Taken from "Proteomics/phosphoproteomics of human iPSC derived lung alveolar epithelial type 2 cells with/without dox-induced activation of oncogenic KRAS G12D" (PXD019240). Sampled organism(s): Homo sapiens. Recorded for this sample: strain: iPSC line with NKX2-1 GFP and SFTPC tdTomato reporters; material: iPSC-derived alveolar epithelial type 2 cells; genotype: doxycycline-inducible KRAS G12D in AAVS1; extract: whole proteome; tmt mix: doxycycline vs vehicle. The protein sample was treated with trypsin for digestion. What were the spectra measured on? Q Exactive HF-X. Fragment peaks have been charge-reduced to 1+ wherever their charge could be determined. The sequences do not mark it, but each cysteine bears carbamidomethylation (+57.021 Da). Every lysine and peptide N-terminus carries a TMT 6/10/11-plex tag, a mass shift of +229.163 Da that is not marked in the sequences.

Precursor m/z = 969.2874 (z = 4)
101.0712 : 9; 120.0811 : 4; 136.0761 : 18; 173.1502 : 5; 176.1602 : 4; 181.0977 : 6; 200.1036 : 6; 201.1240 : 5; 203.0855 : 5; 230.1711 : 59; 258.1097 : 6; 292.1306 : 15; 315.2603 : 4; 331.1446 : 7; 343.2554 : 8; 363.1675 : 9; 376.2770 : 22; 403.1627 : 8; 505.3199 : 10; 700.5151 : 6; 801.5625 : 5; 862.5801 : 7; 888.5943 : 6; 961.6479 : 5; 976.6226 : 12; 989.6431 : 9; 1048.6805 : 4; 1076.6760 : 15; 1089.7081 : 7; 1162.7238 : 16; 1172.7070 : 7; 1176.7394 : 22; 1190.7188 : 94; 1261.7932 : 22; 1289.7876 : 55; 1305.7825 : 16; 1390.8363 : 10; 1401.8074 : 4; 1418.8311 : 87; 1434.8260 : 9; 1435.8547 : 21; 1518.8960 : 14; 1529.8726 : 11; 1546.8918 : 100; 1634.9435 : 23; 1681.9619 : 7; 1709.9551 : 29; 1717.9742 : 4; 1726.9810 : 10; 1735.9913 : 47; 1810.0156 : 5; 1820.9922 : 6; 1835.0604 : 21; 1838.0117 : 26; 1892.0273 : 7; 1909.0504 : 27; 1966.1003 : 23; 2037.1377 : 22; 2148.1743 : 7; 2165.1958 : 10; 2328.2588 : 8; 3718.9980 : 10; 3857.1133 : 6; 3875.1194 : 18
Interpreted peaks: {"y1 +K": 376.2770, "y2 +E": 505.3199, "y3 +K": 862.5801, "y4 +N": 976.6226, "y5 +L": 1089.7081, "y6 +S": 1176.7394, "y7 +E": 1305.7825, "y8 +E": 1434.8260, "y10 +SL": 1634.9435, "y11 +T": 1735.9913, "y12 +V": 1835.0604, "y13 +M": 1966.1003, "y14 +A": 2037.1377, "y15 +Q": 2165.1958, "y16 +Y": 2328.2588, "b1 +L": 343.2554, "b2 +K": 700.5151, "b3 +T": 801.5625, "b4 +S": 888.5943, "b5 +T": 989.6431, "b6 +S": 1076.6760, "b7 +N": 1190.7188, "b8 +V": 1289.7876, "b9 +E": 1418.8311, "b10 +Q": 1546.8918, "b11 +Y": 1709.9551, "b12 +Q": 1838.0117, "b13 +A": 1909.0504, "y11-H2O": 1717.9742, "y15-NH3": 2148.1743, "b7-H2O": 1172.7070, "b9-NH3": 1401.8074, "b10-NH3": 1529.8726, "b12-NH3": 1820.9922, "b13-NH3": 1892.0273, "a1": 315.2603, "a5": 961.6479, "a6": 1048.6805, "a7": 1162.7238, "a8": 1261.7932, "a9": 1390.8363, "a10": 1518.8960, "a11": 1681.9619, "a12": 1810.0156, "QA internal": 200.1036, "VT internal": 201.1240, "AM internal": 203.0855, "EQ internal": 258.1097, "QY internal": 292.1306, "QAM internal": 331.1446, "YQA internal": 363.1675, "immonium Q": 101.0712, "immonium Y": 136.0761, "cleaved tag": 230.1711}
Interpretation: LKTSTSNVEQYQAMVTSLEESLNKEK
Assignment confidence: 0.99
Alternatives: nothing close
Modifications: only the fixed ones
Calculated mass: 3873.1217 Da
Precursor mass error: -0.3 ppm
Matched intensity: 91%
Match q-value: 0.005
Protein: Nucleoprotein TPR (TPR, P12270)
Position in protein: 955-980
Protein's organism: Homo sapiens
Measured neutral mass: 3873.120 Da
Residues whose order the peaks leave open: S17-L18